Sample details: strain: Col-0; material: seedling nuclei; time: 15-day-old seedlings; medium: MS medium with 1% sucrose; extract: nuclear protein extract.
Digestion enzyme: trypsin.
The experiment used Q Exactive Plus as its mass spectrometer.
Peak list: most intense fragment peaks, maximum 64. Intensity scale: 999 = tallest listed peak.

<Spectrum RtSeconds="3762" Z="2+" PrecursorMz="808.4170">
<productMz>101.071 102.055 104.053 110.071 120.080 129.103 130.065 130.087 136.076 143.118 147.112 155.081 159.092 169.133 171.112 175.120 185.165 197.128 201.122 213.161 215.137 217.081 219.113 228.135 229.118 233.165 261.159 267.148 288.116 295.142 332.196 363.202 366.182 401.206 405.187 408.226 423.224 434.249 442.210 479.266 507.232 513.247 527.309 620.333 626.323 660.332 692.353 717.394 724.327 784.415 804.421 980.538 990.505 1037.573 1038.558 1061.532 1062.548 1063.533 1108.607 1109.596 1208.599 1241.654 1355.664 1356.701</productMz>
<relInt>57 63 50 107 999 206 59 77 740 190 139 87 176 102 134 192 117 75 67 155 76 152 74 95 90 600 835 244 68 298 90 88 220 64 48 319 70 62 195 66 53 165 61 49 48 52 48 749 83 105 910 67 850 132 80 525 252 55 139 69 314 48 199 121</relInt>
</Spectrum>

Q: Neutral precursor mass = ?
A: Computed: 1614.819 Da. Method: (m/z − 1.00728) × 2.

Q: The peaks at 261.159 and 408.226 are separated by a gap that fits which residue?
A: A gap of 147.067 fits phenylalanine (F), residue mass 147.068.

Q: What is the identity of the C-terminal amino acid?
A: Arginine (R)

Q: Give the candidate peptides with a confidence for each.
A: IFFFAWSPSTSGIR
Conf.: 99%

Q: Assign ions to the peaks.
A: {"immonium F": 120.080, "internal GI-CO": 143.118, "immonium W": 159.092, "internal GI": 171.112, "y1": 175.120, "internal FA": 219.113, "a2": 233.165, "b2": 261.159, "internal FF-CO": 267.148, "internal FF": 295.142, "internal FFA": 366.182, "internal FAW": 405.187, "b3": 408.226, "internal FFF": 442.210, "internal FFFA": 513.247, "y6": 620.333, "b5": 626.323, "y7": 717.394, "y8": 804.421, "y9": 990.505, "y10": 1061.532, "y11": 1208.599, "y12": 1355.664}

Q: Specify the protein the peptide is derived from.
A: Actin-depolymerizing factor 6 (ADF6, Q9ZSK2), residues 92 to 105.